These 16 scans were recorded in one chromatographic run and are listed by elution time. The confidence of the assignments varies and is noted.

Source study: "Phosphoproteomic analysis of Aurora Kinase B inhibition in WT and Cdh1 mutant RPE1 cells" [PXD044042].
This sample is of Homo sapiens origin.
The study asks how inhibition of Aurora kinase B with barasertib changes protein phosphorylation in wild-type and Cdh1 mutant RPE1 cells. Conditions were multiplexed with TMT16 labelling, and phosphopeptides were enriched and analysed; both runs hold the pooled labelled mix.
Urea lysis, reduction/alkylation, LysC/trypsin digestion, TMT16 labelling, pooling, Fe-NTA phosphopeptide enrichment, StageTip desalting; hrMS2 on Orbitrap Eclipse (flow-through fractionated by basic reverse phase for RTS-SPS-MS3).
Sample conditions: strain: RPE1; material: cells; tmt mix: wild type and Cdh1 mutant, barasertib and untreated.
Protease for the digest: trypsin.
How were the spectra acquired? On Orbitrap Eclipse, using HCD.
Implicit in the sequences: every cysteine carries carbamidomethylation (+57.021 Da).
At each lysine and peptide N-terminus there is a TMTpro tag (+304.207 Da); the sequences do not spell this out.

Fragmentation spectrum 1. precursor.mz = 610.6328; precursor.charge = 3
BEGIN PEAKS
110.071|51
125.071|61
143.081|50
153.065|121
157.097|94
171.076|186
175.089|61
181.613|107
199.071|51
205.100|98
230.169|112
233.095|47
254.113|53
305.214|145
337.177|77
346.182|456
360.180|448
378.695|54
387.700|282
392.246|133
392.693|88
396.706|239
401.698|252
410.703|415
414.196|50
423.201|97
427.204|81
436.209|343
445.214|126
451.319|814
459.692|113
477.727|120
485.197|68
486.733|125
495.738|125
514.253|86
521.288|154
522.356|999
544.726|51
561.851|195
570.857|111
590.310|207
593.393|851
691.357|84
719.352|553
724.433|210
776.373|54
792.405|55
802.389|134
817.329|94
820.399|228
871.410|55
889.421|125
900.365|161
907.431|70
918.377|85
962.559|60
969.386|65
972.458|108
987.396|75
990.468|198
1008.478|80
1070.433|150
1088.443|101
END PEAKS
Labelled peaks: 451.319: y1, 522.356: y2, 593.393: y3, 724.433: y4, 392.246: b1, 521.288: b2, 817.329: b4, 918.377: b5, 590.310: b3-H3PO4, 719.352: b4-H3PO4, 820.399: b5-H3PO4, 900.365: b5-H2O, 907.431: b6-H3PO4, 987.396: b6-H2O, 1008.478: b7-H3PO4, 1088.443: b7-H2O, 143.081: internal-AA, 205.100: internal-TM-CO, 233.095: internal-TM, 305.214: whole tag
Match: SES(ph)ETSTMAAK - firm, 99%

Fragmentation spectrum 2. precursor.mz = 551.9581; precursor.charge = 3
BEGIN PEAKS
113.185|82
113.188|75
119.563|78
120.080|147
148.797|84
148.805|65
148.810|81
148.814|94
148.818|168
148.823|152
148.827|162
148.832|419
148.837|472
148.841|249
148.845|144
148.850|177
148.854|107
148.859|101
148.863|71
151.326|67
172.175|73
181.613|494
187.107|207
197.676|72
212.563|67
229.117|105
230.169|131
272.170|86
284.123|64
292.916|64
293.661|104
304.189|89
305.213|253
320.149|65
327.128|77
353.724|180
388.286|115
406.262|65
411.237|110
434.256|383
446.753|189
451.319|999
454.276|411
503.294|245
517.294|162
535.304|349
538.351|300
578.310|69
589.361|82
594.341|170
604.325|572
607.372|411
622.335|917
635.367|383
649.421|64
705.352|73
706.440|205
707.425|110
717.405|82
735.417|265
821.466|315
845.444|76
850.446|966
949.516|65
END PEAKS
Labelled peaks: 451.319: y1, 538.351: y2, 705.352: y3, 434.256: b1, 535.304: b2, 622.335: b3, 735.417: b4, 850.446: b5, 949.516: b6, 607.372: y3-H3PO4, 304.189: y3-H3PO4^2+, 706.440: y4-H3PO4, 353.724: y4-H3PO4^2+, 821.466: y5-H3PO4, 411.237: y5-H3PO4^2+, 517.294: b2-H2O, 604.325: b3-H2O, 717.405: b4-H2O, 406.262: a1, 594.341: a3, 707.425: a4, 229.117: internal-LD, 305.213: whole tag
Match: ETSLDVS(ph)SK - firm, 98%

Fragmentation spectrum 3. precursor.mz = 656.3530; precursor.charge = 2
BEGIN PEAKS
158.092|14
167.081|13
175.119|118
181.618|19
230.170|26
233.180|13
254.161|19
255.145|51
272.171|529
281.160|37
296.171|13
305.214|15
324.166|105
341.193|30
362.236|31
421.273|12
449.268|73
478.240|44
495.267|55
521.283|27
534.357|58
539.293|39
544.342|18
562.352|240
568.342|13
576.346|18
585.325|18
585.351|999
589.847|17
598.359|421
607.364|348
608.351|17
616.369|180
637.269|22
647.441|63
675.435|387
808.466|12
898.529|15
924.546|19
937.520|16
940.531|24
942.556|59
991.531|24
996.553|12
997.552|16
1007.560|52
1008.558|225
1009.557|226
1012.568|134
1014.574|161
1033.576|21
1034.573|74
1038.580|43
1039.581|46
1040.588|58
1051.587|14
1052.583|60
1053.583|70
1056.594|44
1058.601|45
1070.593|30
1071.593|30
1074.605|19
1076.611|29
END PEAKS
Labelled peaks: 175.119: y1, 272.171: y2, 637.269: y5, 362.236: b1, 449.268: b2, 562.352: b3, 675.435: b4, 158.092: y1-NH3, 254.161: y2-H2O, 255.145: y2-NH3, 341.193: y3-H3PO4, 539.293: y5-H3PO4, 544.342: b3-H2O, 942.556: b7-H3PO4, 421.273: a2, 534.357: a3, 647.441: a4, 607.364: parent-H3PO4^2+, 305.214: whole tag
Match: GSLLPTS(ph)PR - firm, 98%

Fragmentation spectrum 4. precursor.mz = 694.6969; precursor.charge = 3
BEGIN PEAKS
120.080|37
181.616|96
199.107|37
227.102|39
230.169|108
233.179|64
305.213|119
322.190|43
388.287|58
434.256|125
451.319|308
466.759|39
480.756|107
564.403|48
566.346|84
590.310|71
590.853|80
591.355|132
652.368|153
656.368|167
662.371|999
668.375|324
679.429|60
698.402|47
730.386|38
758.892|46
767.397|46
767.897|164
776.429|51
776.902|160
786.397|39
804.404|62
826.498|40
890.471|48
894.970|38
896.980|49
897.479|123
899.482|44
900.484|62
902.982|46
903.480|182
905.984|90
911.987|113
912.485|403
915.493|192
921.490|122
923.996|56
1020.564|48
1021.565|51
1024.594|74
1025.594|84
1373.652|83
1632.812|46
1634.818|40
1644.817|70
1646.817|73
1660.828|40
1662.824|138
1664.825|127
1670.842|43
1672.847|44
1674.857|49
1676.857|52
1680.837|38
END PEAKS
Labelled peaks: 451.319: y1, 566.346: y2, 679.429: y3, 826.498: y4, 1024.594: y6, 590.853: y7^2+, 434.256: b1, 590.310: b3-H3PO4, 804.404: b5-H3PO4, 480.756: b6-H3PO4^2+, 767.397: b11-H3PO4^2+, 120.080: imm. F, 305.213: whole tag, 1025.594: y6 isotope
Match: ES(ph)SVDRPTFLDK - tentative, 55%; or ESS(ph)VDRPTFLDK - tentative, 45%
The fragments leave the site open.

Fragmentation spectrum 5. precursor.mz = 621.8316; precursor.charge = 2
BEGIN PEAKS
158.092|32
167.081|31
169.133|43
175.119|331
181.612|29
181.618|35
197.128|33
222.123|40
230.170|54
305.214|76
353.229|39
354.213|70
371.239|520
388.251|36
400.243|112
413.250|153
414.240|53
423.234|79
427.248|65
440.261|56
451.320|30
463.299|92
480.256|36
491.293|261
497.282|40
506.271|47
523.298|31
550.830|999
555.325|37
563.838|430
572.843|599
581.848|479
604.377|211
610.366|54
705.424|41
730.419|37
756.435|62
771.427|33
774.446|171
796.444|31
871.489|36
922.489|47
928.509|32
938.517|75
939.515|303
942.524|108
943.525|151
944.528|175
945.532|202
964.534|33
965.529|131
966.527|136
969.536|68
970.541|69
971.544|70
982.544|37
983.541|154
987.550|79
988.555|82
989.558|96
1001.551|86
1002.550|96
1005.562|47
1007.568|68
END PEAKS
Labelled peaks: 175.119: y1, 371.239: y3, 491.293: b1, 604.377: b2, 705.424: b3, 158.092: y1-NH3, 353.229: y3-H2O, 354.213: y3-NH3, 440.261: y4-H3PO4, 774.446: b4-H3PO4, 463.299: a1, 572.843: parent-H3PO4^2+, 305.214: whole tag
Match: WLTS(ph)PVR - firm, 98%

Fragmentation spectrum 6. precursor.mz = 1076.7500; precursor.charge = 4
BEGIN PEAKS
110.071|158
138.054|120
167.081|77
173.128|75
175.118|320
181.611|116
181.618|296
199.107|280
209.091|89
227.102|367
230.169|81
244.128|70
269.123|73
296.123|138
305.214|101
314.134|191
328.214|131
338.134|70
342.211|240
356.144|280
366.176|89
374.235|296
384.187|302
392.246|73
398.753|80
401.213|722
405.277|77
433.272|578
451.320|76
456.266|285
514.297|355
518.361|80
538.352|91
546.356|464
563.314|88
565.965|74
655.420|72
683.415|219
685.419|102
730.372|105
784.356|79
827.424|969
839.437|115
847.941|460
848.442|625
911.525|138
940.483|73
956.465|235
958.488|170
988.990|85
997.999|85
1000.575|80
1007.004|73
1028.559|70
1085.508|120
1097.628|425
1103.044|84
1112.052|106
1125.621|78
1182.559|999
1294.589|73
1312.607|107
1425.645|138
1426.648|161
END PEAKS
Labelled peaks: 175.118: y1, 401.213: y3, 514.297: y4, 730.372: y6, 827.424: y7, 956.465: y8, 1085.508: y9, 1182.559: y10, 1425.645: y12, 433.272: b1, 546.356: b2, 683.415: b3, 342.211: b3^2+, 398.753: b4^2+, 911.525: b5, 456.266: b5^2+, 1125.621: b7, 563.314: b7^2+, 384.187: y3-NH3, 1426.648: y26-H3PO4^2+, 847.941: b12-H3PO4^2+, 405.277: a1, 518.361: a2, 655.420: a3, 1097.628: a7, 199.107: internal-EP-CO, 209.091: internal-EP-H2O, 227.102: internal-EP, 296.123: internal-EPS-H2O, 314.134: internal-EPS, 338.134: internal-EPE-H2O, 356.144: internal-EPE, 366.176: internal-HLD, 110.071: imm. H, 305.214: whole tag, 848.442: b12-H3PO4^2+ isotope
Match: QIHLDVDNDRTT(ph)PSDLDSTGNSLNEPEEPSEIPER - fair, 70%; or QIHLDVDNDRT(ph)TPSDLDSTGNSLNEPEEPSEIPER - speculative, 15%
The fragments leave the site open.

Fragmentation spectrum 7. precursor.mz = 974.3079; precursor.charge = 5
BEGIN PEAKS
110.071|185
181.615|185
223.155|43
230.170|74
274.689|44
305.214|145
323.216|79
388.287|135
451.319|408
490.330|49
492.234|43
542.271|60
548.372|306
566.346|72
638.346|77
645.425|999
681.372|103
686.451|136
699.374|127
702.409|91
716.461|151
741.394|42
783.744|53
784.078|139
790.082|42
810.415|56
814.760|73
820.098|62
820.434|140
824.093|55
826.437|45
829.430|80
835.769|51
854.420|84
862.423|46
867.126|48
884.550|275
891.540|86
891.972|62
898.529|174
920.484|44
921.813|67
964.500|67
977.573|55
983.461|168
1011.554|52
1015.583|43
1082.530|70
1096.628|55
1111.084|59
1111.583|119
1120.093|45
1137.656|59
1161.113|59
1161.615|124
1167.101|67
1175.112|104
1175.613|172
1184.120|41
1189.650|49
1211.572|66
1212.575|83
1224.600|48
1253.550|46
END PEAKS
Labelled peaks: 451.319: y1, 548.372: y2, 274.689: y2^2+, 645.425: y3, 323.216: y3^2+, 716.461: y4, 884.550: y6, 1096.628: y8, 891.540: y12^2+, 741.394: b3, 1015.583: b7-H3PO4, 1120.093: b19-H3PO4^2+, 1184.120: b20-H3PO4^2+, 1224.600: b20-NH3^2+, 490.330: internal-GK, 686.451: internal-PVGK, 702.409: internal-GKPD, 898.529: internal-PVGKPD, 110.071: imm. H, 305.214: whole tag
Match: LS(ph)RGSIDREDGSLQGPIGNQHIY(ph)QPVGKPDPAAPPK - speculative, 30%; or LS(ph)RGSIDREDGS(ph)LQGPIGNQHIYQPVGKPDPAAPPK - speculative, 15%; or LSRGS(ph)IDREDGSLQGPIGNQHIY(ph)QPVGKPDPAAPPK - speculative, 15%; or LSRGSIDREDGS(ph)LQGPIGNQHIY(ph)QPVGKPDPAAPPK - speculative, 10%
The fragments leave the site open.

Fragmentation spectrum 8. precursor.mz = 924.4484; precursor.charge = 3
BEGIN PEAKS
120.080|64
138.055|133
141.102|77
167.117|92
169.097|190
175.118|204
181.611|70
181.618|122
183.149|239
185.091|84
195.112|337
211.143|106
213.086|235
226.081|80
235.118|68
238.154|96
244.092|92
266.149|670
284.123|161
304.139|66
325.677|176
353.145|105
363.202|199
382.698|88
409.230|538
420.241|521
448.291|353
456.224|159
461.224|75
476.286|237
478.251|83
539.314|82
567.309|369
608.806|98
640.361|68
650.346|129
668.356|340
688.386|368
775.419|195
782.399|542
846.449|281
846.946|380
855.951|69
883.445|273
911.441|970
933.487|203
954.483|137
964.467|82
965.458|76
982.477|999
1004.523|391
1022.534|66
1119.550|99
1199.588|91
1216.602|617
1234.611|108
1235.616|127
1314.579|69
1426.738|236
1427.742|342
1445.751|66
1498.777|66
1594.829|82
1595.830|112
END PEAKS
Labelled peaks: 175.118: y1, 409.230: y3, 1314.579: y12, 420.241: b1, 567.309: b2, 668.356: b3, 782.399: b4, 911.441: b5, 982.477: b6, 478.251: y4-H3PO4, 688.386: y6-H3PO4, 775.419: y7-H3PO4, 846.449: y8-H3PO4, 933.487: y9-H3PO4, 1004.523: y10-H3PO4, 1119.550: y11-H3PO4, 1216.602: y12-H3PO4, 608.806: y12-H3PO4^2+, 1426.738: y14-H3PO4, 1594.829: y16-H3PO4, 650.346: b3-H2O, 964.467: b6-H2O, 965.458: b6-NH3, 539.314: a2, 640.361: a3, 883.445: a5, 954.483: a6, 141.102: internal-AP-CO, 167.117: internal-PP-CO, 169.097: internal-AP, 183.149: internal-PL-CO, 185.091: internal-SP, 195.112: internal-PP, 211.143: internal-PL, 213.086: internal-PD, 226.081: internal-NE-H2O, 235.118: internal-PH, 244.092: internal-NE, 266.149: internal-APP, 284.123: internal-PDA, 363.202: internal-PPAP, 476.286: internal-PPAPL, 120.080: imm. F, 1427.742: y14-H3PO4 isotope, 1595.830: y16-H3PO4 isotope
Match: DFTNEAPPAPLPDASASPLS(ph)PHR - firm, 99%

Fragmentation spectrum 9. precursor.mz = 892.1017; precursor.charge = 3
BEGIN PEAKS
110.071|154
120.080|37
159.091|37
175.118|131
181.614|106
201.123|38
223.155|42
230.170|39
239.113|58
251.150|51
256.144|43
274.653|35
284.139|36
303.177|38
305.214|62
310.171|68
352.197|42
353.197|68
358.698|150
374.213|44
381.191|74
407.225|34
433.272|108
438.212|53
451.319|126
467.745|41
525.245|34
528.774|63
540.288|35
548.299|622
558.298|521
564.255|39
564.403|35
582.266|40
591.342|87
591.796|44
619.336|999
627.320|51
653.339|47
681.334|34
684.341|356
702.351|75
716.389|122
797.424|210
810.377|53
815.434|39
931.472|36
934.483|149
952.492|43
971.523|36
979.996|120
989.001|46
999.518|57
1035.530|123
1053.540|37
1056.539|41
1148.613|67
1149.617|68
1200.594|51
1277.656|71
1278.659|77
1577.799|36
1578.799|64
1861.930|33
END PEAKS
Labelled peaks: 175.118: y1, 303.177: y2, 374.213: y3, 558.298: y5, 433.272: b1, 548.299: b2, 619.336: b3, 716.389: b4, 999.518: b6, 1056.539: b7, 1200.594: b9, 540.288: y5-H2O, 627.320: y6-H3PO4, 684.341: y7-H3PO4, 797.424: y8-H3PO4, 934.483: y9-H3PO4, 467.745: y9-H3PO4^2+, 1035.530: y10-H3PO4, 1148.613: y11-H3PO4, 1277.656: y12-H3PO4, 1577.799: y16-H3PO4, 591.342: a3, 971.523: a6, 223.155: internal-HL-CO, 239.113: internal-TH, 251.150: internal-HL, 256.144: internal-PW-CO, 284.139: internal-PW, 352.197: internal-LTH, 381.191: internal-PPW, 438.212: internal-PPWG, 525.245: internal-PPWGS, 582.266: internal-PPWGSG, 110.071: imm. H, 159.091: imm. W, 305.214: whole tag, 1149.617: y11-H3PO4 isotope, 1278.659: y12-H3PO4 isotope, 1578.799: y16-H3PO4 isotope
Match: QDAPPWGSGVELTHLGS(ph)PSAQR - firm, 99%

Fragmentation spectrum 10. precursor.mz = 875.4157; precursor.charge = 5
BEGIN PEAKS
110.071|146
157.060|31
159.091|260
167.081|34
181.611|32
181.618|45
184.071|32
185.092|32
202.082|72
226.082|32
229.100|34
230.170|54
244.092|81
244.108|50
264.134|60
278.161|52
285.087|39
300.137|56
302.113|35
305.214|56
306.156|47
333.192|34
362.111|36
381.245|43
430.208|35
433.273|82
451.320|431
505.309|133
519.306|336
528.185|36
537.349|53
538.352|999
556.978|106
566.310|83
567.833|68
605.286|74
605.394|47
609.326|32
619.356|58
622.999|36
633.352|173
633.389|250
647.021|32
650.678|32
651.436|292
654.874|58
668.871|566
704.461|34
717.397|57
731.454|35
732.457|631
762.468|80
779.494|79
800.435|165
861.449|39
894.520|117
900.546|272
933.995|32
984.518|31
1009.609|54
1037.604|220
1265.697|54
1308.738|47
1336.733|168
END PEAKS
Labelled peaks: 451.320: y1, 538.352: y2, 651.436: y3, 779.494: y4, 894.520: y5, 433.273: b1, 633.389: b3, 732.457: b4, 900.546: b6, 1037.604: b7, 519.306: b7^2+, 567.833: b8^2+, 1265.697: b9, 633.352: b9^2+, 1336.733: b10, 668.871: b10^2+, 717.397: b11^2+, 762.468: y4-NH3, 381.245: y4-H2O^2+, 800.435: b13-H3PO4^2+, 605.394: a3, 704.461: a4, 1009.609: a7, 1308.738: a10, 167.081: internal-PS-H2O, 184.071: internal-SN-H2O, 185.092: internal-PS, 202.082: internal-SN, 229.100: internal-PM, 244.092: internal-DQ, 244.108: internal-GW, 300.137: internal-PMA, 302.113: internal-WD, 306.156: internal-PAH, 362.111: internal-PPS(ph), 605.286: internal-PAHPMA, 110.071: imm. H, 159.091: imm. W, 305.214: whole tag
Match: QSLVPAHPMAPPS(ph)PSTTSSNNNSSSSSNSGWDQLSK - fair, 65%

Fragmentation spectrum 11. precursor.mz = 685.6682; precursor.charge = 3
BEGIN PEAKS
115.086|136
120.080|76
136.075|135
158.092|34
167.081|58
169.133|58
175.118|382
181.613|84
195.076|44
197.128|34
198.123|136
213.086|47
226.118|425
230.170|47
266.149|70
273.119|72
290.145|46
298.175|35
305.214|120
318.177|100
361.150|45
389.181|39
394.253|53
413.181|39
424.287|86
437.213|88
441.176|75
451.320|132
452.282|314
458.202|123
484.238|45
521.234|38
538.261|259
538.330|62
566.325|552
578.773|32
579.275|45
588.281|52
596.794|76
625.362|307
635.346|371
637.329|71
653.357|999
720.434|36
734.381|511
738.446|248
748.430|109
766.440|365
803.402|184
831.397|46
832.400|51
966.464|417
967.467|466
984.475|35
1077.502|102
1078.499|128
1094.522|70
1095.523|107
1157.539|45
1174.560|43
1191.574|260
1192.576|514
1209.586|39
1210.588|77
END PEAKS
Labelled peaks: 175.118: y1, 290.145: y2, 437.213: y3, 538.261: y4, 637.329: y5, 734.381: y6, 452.282: b1, 566.325: b2, 653.357: b3, 766.440: b4, 158.092: y1-NH3, 273.119: y2-NH3, 521.234: y4-NH3, 803.402: y7-H3PO4, 966.464: y8-H3PO4, 1094.522: y9-H3PO4, 1191.574: y10-H3PO4, 635.346: b3-H2O, 748.430: b4-H2O, 424.287: a1, 538.330: a2, 625.362: a3, 738.446: a4, 169.133: internal-PV-CO, 197.128: internal-PV, 198.123: internal-PQ-CO, 226.118: internal-PQ, 298.175: internal-SLP, 389.181: internal-PQY, 120.080: imm. F, 136.075: imm. Y, 305.214: whole tag, 967.467: y8-H3PO4 isotope
Match: FNSLPQYS(ph)PVTFDR - firm, 99%

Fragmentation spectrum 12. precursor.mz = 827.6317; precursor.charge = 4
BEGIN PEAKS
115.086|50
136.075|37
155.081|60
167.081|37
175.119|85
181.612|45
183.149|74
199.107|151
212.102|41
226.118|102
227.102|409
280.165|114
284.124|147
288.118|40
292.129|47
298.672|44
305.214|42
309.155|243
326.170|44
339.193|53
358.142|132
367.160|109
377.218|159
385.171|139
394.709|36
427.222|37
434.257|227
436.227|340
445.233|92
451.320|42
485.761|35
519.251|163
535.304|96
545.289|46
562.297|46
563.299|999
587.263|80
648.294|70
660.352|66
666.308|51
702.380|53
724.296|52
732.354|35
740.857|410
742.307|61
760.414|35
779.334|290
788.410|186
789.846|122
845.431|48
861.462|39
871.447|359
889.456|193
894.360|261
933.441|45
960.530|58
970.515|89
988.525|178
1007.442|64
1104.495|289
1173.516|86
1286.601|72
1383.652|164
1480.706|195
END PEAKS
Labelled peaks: 175.119: y1, 519.251: y4, 648.294: y5, 779.334: y6, 894.360: y7, 1007.442: y8, 1104.495: y9, 789.846: y13^2+, 434.257: b1, 563.299: b2, 660.352: b3, 788.410: b4, 889.456: b5, 988.525: b6, 1173.516: y10-H3PO4, 587.263: y10-H3PO4^2+, 1286.601: y11-H3PO4, 1383.652: y12-H3PO4, 1480.706: y13-H3PO4, 740.857: y13-H3PO4^2+, 545.289: b2-H2O, 871.447: b5-H2O, 970.515: b6-H2O, 535.304: a2, 760.414: a4, 861.462: a5, 960.530: a6, 155.081: internal-PG, 199.107: internal-TP, 226.118: internal-PQ, 227.102: internal-EP, 284.124: internal-PGE, 288.118: internal-GET, 326.170: internal-VPE, 358.142: internal-PEM, 385.171: internal-PGET, 305.214: whole tag
Match: EEPQTVPEMPGETPPLS(ph)PIDMESQER - firm, 99%

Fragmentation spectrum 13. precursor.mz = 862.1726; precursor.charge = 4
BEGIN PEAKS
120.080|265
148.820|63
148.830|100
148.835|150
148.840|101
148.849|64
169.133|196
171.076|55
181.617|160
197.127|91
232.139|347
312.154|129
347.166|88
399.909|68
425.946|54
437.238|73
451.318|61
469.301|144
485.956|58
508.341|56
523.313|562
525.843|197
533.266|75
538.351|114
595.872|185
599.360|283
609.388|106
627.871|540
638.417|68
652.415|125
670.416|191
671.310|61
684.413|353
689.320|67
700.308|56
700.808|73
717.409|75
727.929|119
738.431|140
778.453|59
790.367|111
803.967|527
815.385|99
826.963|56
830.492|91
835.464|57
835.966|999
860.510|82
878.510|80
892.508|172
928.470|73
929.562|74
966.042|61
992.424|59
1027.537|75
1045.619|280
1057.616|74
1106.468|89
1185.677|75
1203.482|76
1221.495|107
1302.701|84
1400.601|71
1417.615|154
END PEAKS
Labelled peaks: 232.139: y2, 347.166: y3, 533.266: y5, 469.301: b3^2+, 525.843: b4^2+, 599.360: b5^2+, 627.871: b6^2+, 684.413: b7^2+, 727.929: b8^2+, 778.453: b9^2+, 835.966: b10^2+, 892.508: b11^2+, 966.042: b12^2+, 689.320: y7-H3PO4, 790.367: y8-H3PO4, 992.424: y10-H3PO4, 1106.468: y11-H3PO4, 1221.495: y12-H3PO4, 1417.615: y14-H3PO4, 826.963: b10-H2O^2+, 169.133: internal-PV-CO, 197.127: internal-PV, 312.154: internal-PVD, 120.080: imm. F
Match: KAELM(ox)GISTDIFPVDNSDTS(ph)SSVDGR - tentative, 55%; or KAELM(ox)GISTDIFPVDNSDTSS(ph)SVDGR - speculative, 35%; or KAELM(ox)GISTDIFPVDNSDT(ph)SSSVDGR - speculative, 5%
The fragments leave the site open.

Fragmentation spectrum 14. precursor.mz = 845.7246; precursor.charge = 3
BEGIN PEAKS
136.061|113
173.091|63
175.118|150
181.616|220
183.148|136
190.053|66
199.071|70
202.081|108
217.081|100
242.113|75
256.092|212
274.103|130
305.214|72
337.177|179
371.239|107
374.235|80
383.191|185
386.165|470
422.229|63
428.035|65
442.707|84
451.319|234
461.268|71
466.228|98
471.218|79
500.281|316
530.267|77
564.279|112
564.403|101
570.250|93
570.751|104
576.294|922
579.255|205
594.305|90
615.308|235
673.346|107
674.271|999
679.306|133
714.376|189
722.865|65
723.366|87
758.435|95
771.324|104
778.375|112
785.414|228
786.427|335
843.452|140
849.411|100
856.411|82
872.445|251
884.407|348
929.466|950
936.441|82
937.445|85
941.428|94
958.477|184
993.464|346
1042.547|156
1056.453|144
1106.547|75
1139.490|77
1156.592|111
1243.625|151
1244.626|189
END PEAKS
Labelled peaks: 175.118: y1, 564.279: y4, 679.306: y5, 778.375: y6, 849.411: y7, 936.441: y8, 993.464: y9, 1106.547: y10, 674.271: b3, 771.324: b4, 884.407: b5, 941.428: b6, 1056.453: b7, 371.239: y3-CH4SO, 500.281: y4-CH4SO, 615.308: y5-CH4SO, 714.376: y6-CH4SO, 785.414: y7-CH4SO, 872.445: y8-CH4SO, 929.466: y9-CH4SO, 1042.547: y10-CH4SO, 1156.592: y11-CH4SO, 1243.625: y12-CH4SO, 461.268: b2-H3PO4, 576.294: b3-H3PO4, 673.346: b4-H3PO4, 786.427: b5-H3PO4, 843.452: b6-H3PO4, 958.477: b7-H3PO4, 1139.490: b8-H2O, 856.411: a5, 173.091: internal-TA, 199.071: internal-DT-H2O, 202.081: internal-SN, 217.081: internal-DT, 256.092: internal-GDT-H2O, 274.103: internal-GDT, 383.191: internal-DPLG, 305.214: whole tag, 937.445: y8 isotope, 1244.626: y12-CH4SO isotope
Match: SS(ph)DPLGDTASNLGSAVDELM(ox)R - tentative, 50%; or S(ph)SDPLGDTASNLGSAVDELM(ox)R - tentative, 50%
The fragments leave the site open.

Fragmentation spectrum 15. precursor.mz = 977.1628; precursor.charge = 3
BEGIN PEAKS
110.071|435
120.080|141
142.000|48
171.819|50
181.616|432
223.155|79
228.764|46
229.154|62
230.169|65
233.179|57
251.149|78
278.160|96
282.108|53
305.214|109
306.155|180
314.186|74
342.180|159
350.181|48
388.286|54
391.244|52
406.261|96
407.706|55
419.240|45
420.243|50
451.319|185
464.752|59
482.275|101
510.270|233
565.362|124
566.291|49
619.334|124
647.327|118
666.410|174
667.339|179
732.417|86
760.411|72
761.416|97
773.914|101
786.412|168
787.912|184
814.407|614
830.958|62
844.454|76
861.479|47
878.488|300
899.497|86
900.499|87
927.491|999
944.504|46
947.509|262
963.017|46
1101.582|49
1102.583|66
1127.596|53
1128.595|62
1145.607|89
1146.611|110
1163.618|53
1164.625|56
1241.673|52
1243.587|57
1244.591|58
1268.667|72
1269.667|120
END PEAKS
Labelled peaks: 451.319: y1, 565.362: y2, 666.410: y3, 878.488: y5, 1243.587: y8, 406.261: b1, 566.291: b2, 667.339: b3, 814.407: b4, 927.491: b5, 1268.667: b8, 947.509: y6-H3PO4, 1145.607: y8-H3PO4, 786.412: a4, 899.497: a5, 944.504: parent-H3PO4^3+, 223.155: internal-HL-CO, 251.149: internal-HL, 306.155: internal-PAH, 342.180: internal-PPF, 419.240: internal-PAHL, 510.270: internal-PPFPA, 647.327: internal-PPFPAH, 110.071: imm. H, 120.080: imm. F, 305.214: whole tag, 900.499: a5 isotope, 1146.611: y8-H3PO4 isotope, 1244.591: y8 isotope
Match: TCTFLPPFPAHLPTS(ph)PDTNK - firm, 98%

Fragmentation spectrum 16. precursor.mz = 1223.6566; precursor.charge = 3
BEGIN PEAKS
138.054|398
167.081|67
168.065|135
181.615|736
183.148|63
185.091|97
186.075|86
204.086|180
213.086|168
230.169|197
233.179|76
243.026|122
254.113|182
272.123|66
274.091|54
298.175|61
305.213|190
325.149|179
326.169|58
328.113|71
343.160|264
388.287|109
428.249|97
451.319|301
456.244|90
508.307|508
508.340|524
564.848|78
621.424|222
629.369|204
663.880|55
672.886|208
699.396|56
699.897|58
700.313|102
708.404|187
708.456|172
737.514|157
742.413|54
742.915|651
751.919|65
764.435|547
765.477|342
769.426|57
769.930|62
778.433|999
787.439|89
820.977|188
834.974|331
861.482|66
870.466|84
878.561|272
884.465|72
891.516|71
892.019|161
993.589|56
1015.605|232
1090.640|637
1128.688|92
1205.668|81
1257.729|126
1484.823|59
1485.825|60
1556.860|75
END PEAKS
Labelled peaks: 451.319: y1, 508.340: y2, 621.424: y3, 708.456: y4, 765.477: y5, 878.561: y6, 993.589: y7, 1090.640: y8, 1205.668: y9, 737.514: b1, 1015.605: b3, 508.307: b3^2+, 1128.688: b4, 564.848: b4^2+, 1257.729: b5, 629.369: b5^2+, 672.886: b6^2+, 708.404: b7^2+, 663.880: b6-H2O^2+, 699.396: b7-H2O^2+, 1484.823: b8-H3PO4, 742.915: b8-H3PO4^2+, 778.433: b9-H3PO4^2+, 834.974: b10-H3PO4^2+, 891.516: b11-H3PO4^2+, 167.081: internal-PS-H2O, 185.091: internal-PS, 213.086: internal-DP, 254.113: internal-PSS-H2O, 272.123: internal-PSS, 298.175: internal-LPS, 326.169: internal-PDL, 328.113: internal-DPD, 343.160: internal-PSSA, 456.244: internal-PSSAI, 305.213: whole tag, 699.897: b7-H2O^2+ isotope, 1485.825: b8-H3PO4 isotope
Match: KYDLESAS(ph)AILPSSAIEDPDLGSLGK - good, 85%; or KYDLES(ph)ASAILPSSAIEDPDLGSLGK - speculative, 15%
The fragments leave the site open.